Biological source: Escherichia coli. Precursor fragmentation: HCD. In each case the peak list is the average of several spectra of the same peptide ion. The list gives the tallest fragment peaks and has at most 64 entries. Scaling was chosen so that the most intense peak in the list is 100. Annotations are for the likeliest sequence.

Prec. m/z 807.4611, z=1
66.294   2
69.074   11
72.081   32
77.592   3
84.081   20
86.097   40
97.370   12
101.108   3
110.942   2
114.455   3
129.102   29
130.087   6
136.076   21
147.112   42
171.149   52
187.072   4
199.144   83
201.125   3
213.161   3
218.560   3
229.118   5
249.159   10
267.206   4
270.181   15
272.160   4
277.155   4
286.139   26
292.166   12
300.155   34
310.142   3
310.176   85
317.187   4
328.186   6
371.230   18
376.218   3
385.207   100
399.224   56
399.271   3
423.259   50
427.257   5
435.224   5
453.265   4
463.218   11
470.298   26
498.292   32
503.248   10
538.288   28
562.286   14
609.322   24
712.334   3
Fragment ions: y1 +K 147.112, y2 +Y 310.176, y3 +L 423.259, y4 +D 538.288, y5 +A 609.322, b2 +VV 199.144, b3 +A 270.181, b4 +D 385.207, b5 +L 498.292, y1-H2O 129.102, y2-H2O 292.166, a2 171.149, a5 470.298, AD internal 187.072, DL-CO internal 201.125, DL internal 229.118, LY-CO internal 249.159, LY internal 277.155, VAD internal 286.139, ADL internal 300.155, VADL internal 399.224, ADLY internal 463.218, imm(V) 72.081, imm(K-NH3) 84.081, imm(L/I) 86.097, imm(K) 101.108, imm(Y) 136.076
Potential peptides:
- VVADLYK, probability 99%
Elemental formula: C38H62N8O11
Monoisotopic mass: 806.4538 Da
Intensity explained: 87%
Protein's organism: Escherichia coli
Residues the ladder does not order: none